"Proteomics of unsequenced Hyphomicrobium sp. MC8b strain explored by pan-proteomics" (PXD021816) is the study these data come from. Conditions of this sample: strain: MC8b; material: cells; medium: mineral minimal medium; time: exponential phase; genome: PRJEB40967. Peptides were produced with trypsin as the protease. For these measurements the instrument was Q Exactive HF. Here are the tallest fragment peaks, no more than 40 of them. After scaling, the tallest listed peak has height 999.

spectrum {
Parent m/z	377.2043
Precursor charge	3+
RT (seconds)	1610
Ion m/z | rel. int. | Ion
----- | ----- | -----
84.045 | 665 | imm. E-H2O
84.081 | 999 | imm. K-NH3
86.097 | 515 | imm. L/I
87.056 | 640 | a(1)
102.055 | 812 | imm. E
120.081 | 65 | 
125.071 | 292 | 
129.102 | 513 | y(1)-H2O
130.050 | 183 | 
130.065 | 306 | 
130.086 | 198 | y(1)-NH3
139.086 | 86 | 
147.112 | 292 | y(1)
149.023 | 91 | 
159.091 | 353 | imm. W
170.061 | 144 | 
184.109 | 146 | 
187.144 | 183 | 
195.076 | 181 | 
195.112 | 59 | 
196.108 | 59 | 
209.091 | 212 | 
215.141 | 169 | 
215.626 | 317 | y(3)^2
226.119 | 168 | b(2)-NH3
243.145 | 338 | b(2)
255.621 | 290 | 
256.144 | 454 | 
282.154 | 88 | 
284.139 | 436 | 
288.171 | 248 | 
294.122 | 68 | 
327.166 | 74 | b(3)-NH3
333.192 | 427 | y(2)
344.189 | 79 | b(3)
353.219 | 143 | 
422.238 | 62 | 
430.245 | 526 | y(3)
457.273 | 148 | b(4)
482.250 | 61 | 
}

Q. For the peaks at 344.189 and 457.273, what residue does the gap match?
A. Spacing 113.084 -> leucine or isoleucine (L/I), residue mass 113.084.

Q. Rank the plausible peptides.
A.
1. NKTLENPWK: confident, 99%

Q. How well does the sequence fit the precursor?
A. A theoretical m/z of 377.2049 puts the error at -1.5 ppm.

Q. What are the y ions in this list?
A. y1, y2 and y3.

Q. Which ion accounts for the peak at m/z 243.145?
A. The ion observed at m/z 243.145 is b(2). It represents the first 2 residues (NK), charge 1+.

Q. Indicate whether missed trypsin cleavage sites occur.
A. Cleavage was missed after K2, for a total of 1.